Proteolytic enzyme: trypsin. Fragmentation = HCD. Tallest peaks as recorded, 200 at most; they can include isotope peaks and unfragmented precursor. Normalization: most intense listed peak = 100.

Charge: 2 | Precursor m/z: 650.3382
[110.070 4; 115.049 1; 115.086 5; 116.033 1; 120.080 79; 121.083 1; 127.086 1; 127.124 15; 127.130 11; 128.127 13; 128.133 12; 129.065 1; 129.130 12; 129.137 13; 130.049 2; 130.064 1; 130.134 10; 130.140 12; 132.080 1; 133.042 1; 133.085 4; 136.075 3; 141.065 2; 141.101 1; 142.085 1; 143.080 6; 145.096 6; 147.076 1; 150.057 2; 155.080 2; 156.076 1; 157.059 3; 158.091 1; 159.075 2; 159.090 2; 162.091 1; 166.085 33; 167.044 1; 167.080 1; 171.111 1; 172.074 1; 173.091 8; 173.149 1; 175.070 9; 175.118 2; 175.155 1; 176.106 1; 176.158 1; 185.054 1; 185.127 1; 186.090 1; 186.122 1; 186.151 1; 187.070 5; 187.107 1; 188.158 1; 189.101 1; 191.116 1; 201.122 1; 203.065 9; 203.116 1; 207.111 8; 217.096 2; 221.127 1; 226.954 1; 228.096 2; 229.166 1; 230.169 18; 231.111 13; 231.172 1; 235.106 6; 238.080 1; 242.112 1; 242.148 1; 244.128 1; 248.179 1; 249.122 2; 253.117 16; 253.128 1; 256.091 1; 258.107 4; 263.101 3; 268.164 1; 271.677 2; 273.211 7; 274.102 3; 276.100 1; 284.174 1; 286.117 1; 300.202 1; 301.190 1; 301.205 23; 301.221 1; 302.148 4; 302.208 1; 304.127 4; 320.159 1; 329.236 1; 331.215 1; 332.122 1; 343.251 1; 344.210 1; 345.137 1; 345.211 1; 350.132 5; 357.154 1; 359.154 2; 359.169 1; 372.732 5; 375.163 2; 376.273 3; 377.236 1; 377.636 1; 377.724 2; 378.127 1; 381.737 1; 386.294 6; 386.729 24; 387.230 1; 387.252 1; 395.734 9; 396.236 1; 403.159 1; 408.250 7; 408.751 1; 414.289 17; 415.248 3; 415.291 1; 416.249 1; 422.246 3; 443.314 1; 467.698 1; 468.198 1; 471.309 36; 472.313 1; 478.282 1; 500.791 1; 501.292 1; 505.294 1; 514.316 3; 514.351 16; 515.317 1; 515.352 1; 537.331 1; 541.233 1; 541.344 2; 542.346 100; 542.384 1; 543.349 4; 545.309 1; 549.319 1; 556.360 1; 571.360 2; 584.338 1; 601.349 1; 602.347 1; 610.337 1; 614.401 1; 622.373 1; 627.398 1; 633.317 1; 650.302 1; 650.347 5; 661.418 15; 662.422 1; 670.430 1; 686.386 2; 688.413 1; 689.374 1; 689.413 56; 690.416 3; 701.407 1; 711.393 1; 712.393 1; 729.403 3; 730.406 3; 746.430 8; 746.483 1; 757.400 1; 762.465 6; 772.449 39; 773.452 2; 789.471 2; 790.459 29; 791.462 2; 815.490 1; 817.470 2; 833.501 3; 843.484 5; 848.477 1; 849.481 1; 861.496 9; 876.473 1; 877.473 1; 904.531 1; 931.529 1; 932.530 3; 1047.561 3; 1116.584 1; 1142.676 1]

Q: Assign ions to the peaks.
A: 166.085 -> y1 +F, 253.117 -> y2 +S, 301.205 -> b1 +[TMT6plex]-A, 414.289 -> b2 +I, 471.309 -> b3 +G, 542.346 -> b4 +A, 689.413 -> b5 +F, 790.459 -> b6 +T, 861.496 -> b7 +A, 932.530 -> b8 +A, 1047.561 -> b9 +D, 235.106 -> y2-H2O, 350.132 -> y3-H2O, 772.449 -> b6-H2O, 843.484 -> b7-H2O, 1116.584 -> b10-H2O, 273.211 -> a1, 386.294 -> a2, 443.314 -> a3, 514.351 -> a4, 661.418 -> a5, 762.465 -> a6, 833.501 -> a7, 115.086 -> internal AA-CO, 129.065 -> internal GA, 143.080 -> internal AA, 145.096 -> internal TA-CO, 155.080 -> internal TA-H2O, 159.075 -> internal AD-CO, 171.111 -> internal IG, 173.091 -> internal TA, 175.070 -> internal DS-CO, 185.054 -> internal DS-H2O, 187.070 -> internal AD, 203.065 -> internal DS, 221.127 -> internal FT-CO, 231.111 -> internal FT-H2O, 242.148 -> internal IGA, 244.128 -> internal TAA, 249.122 -> internal FT, 256.091 -> internal ADS-H2O, 258.107 -> internal AAD, 274.102 -> internal ADS, 302.148 -> internal AFT-H2O, 320.159 -> internal AFT, 345.137 -> internal AADS, 359.154 -> internal TAAD, 120.080 -> imm F, 230.169 -> whole tag, 127.124 -> reporter, 127.130 -> reporter, 128.127 -> reporter, 128.133 -> reporter, 129.130 -> reporter, 129.137 -> reporter, 130.134 -> reporter, 130.140 -> reporter, 121.083 -> imm F iso1, 231.172 -> whole tag iso1, 302.208 -> b1 iso1, 415.291 -> b2 iso1, 472.313 -> b3 iso1, 515.352 -> a4 iso1, 543.349 -> b4 iso1, 662.422 -> a5 iso1, 690.416 -> b5 iso1, 773.452 -> b6-H2O iso1, 791.462 -> b6 iso1

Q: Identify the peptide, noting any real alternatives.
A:
* [TMT6plex]-AIGAFTAADSF, 99%

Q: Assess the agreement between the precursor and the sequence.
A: The deviation from the calculated m/z of 650.3428 is -7.0 ppm.

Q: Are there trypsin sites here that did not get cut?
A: It has none.